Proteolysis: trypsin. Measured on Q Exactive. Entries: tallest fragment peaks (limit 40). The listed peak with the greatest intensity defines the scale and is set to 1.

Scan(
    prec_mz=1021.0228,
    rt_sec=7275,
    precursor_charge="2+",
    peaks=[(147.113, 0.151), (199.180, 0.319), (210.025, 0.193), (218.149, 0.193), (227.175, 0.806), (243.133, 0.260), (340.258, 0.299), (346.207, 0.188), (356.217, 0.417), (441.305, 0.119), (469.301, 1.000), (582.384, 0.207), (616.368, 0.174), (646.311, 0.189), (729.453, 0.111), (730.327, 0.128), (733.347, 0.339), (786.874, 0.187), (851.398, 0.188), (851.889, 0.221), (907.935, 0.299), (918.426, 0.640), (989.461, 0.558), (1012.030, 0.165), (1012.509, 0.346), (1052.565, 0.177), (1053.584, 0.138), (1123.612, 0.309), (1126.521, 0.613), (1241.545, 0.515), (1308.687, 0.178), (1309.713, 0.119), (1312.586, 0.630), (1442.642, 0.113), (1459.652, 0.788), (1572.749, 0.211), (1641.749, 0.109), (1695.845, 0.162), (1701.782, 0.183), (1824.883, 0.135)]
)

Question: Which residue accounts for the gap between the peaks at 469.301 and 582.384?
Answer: The gap equals 113.083 and corresponds to leucine or isoleucine (L/I), which has a residue mass of 113.084.

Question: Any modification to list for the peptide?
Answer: Modifications to report: none.

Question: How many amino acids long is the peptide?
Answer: Length: 20 residues.

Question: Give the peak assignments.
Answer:
y1: 147.113
a2: 199.180
y2: 218.149
b2: 227.175
int IE: 243.133
b3: 340.258
y3: 346.207
int LIE: 356.217
a4: 441.305
b4: 469.301
b5: 582.384
y7: 646.311
b6: 729.453
y15^2+: 730.327
y8: 733.347
y16^2+: 786.874
y17^2+: 851.398
y18^2+: 907.935
y10: 918.426
y11: 989.461
parent-NH3^2+: 1012.509
b9: 1052.565
b10: 1123.612
y12: 1126.521
y13: 1241.545
b12: 1308.687
y14: 1312.586
y15: 1459.652
y16: 1572.749
y17: 1701.782

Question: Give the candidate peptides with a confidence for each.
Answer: LLIEIFADHAGQSGGGEQAK - very high, 99%

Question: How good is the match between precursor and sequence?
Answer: The mass error is +1.7 ppm, as the calculated m/z is 1021.0211.